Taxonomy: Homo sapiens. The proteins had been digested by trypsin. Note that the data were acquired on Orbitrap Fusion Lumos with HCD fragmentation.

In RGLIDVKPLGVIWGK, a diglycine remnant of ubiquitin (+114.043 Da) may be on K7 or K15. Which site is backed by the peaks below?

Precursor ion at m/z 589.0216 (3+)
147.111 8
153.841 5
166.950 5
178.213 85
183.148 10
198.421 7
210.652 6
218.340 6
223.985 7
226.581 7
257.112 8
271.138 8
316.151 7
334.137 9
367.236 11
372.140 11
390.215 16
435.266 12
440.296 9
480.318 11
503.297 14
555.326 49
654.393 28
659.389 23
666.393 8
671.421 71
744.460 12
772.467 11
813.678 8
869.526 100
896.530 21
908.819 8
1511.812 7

The modification resides on K7; written in full, RGLIDVK(gg)PLGVIWGK. y6 at 659.389, y8 at 869.526 and b7 at 896.530 will fit K7 but will not fit K15.

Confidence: secure
Fragment matches: y1 at 147.11 | y3 at 390.22 | y4 at 503.30 | y6 at 659.39 | y7 at 772.47 | y8 at 869.53 | y8^2+ at 435.27 | b4 at 440.30 | b5 at 555.33 | b6 at 654.39 | b7 at 896.53 | int. PLGV at 367.24 | int. PLGVI at 480.32 | int. PLGVIW at 666.39